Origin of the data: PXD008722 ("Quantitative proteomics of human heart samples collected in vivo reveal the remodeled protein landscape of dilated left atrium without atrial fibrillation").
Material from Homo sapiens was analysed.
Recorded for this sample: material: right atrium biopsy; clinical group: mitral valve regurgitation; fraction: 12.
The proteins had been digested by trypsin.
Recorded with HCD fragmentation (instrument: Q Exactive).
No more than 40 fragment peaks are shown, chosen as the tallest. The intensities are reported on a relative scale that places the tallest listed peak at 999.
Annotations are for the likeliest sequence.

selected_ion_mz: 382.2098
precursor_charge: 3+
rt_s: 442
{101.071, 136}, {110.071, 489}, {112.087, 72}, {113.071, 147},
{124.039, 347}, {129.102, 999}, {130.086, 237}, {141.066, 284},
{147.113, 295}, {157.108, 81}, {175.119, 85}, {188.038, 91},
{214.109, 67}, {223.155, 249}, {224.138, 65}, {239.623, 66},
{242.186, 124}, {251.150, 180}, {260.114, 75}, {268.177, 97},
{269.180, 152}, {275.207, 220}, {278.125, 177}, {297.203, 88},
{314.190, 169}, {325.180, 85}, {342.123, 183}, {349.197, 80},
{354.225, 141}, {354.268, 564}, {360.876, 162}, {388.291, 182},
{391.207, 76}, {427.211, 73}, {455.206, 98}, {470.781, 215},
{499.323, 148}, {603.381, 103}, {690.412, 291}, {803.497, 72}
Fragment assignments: 147.113 is y1; 275.207 is y2; 388.291 is y3; 603.381 is y5; 690.412 is y6; 803.497 is y7; 470.781 is y8 2+; 314.190 is y8 3+; 342.123 is b3; 455.206 is b4; 129.102 is y1-H2O; 130.086 is y1-NH3; 499.323 is y4-NH3; 141.066 is b2-CH4SO; 278.125 is b3-CH4SO; 391.207 is b4-CH4SO; 427.211 is a4; 360.876 is p-CH4SO 3+; 101.071 is imm Q; 110.071 is imm H
Ranked matches: {"GM(+15.99)HISSQIKK": 0.99}
Modifications: oxidation on M2; Chemical formula: C48H85N15O15S; Precursor error: +0.5 ppm; Bond coverage: 7 of 9; From protein: Titin (TTN, Q8WZ42); Protein positions: 784-793; Residues whose order the peaks leave open: G1-M2, S6-Q7